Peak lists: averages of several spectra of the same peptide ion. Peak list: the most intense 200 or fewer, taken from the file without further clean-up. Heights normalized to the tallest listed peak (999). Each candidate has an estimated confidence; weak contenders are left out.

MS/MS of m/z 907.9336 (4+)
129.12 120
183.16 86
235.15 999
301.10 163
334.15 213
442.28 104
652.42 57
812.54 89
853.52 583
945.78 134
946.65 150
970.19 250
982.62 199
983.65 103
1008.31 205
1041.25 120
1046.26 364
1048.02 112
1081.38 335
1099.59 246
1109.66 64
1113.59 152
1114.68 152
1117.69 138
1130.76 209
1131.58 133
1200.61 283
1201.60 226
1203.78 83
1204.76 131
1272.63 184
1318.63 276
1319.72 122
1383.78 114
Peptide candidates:
* VYASAN[+0.9840]DAAEN[+0.9840]NFVTHWLNTHASMEPIVIAANR, probability 25%
* VYASAN[+0.9840]DAAENN[+0.9840]FVTHWLNTHASMEPIVIAANR, probability 20%
* VYASAN[+0.9840]DAAENNFVTHWLN[+0.9840]THASMEPIVIAANR, probability 20%
* VYASANDAAEN[+0.9840]N[+0.9840]FVTHWLNTHASMEPIVIAANR, probability 10%
The peaks do not settle the modification site.
Labelled peaks for the leading candidate: 853.52 is y8+, 982.62 is y9+, 1113.59 is y10+, 1200.61 is y11+, 812.54 is y15++, 1081.38 is y19++, 1130.76 is y20++, 1318.63 is y23++, 970.19 is y26+++, 1008.31 is y27+++, 334.15 is b3+, 235.15 is a2+, 983.65 is y9+ isotope, 1201.60 is y11+ isotope

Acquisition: Sample source (organism): Zea mays. Fragmentation: HCD. Fragments were measured at unit resolution, so match them within 0.5 m/z.